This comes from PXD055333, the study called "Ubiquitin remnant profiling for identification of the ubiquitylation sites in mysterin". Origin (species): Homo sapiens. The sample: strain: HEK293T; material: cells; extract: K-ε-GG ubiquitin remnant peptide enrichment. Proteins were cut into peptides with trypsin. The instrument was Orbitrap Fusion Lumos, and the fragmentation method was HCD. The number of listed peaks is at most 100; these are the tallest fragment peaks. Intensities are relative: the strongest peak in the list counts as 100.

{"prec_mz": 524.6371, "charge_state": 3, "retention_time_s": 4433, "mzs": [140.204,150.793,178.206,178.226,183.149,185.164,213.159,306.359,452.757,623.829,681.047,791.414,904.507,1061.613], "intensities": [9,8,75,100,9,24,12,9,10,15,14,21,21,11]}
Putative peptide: VLIGEGVLTK(gg)LC(cam)R, probability 90%
Calculated mass: 1570.8865 Da; Matched intensity: 31%; From protein: Pleckstrin homology domain-containing family F member 2 (PLEKHF2, Q9H8W4); Location: 35-47; Order taken from the database: V1-L2, G4-V7, T9-R13
Assigned peaks:
mz,ion
185.164,a2
213.159,b2
452.757,y6 2+
623.829,y10 2+
791.414,y5
904.507,y6